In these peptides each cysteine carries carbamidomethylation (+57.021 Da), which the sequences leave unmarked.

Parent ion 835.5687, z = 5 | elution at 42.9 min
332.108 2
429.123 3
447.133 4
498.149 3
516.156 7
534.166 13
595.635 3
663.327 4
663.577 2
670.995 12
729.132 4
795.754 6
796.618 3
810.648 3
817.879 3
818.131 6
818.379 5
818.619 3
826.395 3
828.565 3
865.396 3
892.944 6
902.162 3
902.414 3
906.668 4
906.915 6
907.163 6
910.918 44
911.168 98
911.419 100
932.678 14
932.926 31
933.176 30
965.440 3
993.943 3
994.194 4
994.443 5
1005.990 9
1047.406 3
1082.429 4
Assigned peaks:
892.944  y15²⁺
595.635  y15³⁺
1005.990  y17²⁺ +PE
670.995  y17³⁺
447.133  b4
534.166  b5 +S
1082.429  b22²⁺
429.123  b4-H2O
516.156  b5-H2O
Peptide: SDDESPSTSSGSSDADQRDPAAPEPEEQEERKPSATQQK (0.60)
Neutral mass: 4172.807 Da

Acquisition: Derived from Mus musculus. Recorded for this sample: run type: fraction series; strain: C57BL/6; material: hippocampus; extract: synaptosome fraction; treatment: DSSO cross-linking; fraction: SCX fraction 17. Protein digestion was performed with trypsin. Fragmentation was carried out by CID, with LTQ Orbitrap Elite as the instrument.